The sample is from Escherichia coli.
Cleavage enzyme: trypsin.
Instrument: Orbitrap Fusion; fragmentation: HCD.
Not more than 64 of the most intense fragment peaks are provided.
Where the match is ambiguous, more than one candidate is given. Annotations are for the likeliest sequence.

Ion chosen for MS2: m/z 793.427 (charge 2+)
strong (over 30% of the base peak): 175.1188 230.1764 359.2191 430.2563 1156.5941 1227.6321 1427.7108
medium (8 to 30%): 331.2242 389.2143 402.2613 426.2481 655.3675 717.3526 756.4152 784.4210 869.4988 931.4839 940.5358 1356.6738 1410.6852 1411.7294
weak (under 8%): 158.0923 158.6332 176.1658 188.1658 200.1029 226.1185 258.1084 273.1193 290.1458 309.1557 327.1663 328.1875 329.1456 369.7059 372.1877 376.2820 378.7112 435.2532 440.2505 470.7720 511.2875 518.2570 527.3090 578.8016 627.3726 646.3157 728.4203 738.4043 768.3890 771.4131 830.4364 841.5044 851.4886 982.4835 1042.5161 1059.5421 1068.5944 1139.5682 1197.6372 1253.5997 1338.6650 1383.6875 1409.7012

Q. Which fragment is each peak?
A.
mz,ion
175.1188,y1
290.1458,y2
389.2143,y3
518.2570,y4
646.3157,y5
717.3526,y6
830.4364,y7
931.4839,y8
1059.5421,y9
1156.5941,y10
578.8016,y10(2+)
1227.6321,y11
655.3675,b4
756.4152,b5
869.4988,b6
940.5358,b7
1068.5944,b8
1197.6372,b9
1411.7294,b11
158.0923,y1-17
273.1193,y2-17
372.1877,y3-17
1042.5161,y9-17
1139.5682,y10-17
738.4043,b5-18
851.4886,b6-18
784.4210,parent-18(2+)
200.1029,internal AQ
226.1185,internal PQ
258.1084,internal QE
309.1557,internal PQT-18
327.1663,internal PQT
329.1456,internal AQE
440.2505,internal PQTL
511.2875,internal PQTLA

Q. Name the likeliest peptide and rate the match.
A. [TMT6plex]-EAPQTLAQEVDR
Certainty: near certain
Lower-ranked matches: -

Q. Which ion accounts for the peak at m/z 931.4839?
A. The peak at m/z 931.4839 is assigned to y8, which represents the last 8 residues (TLAQEVDR), charge 1+.

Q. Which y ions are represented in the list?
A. y1, y2, y3, y4, y5, y6, y7, y8, y9, y10 and y11.

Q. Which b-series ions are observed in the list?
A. b4, b5, b6, b7, b8, b9 and b11.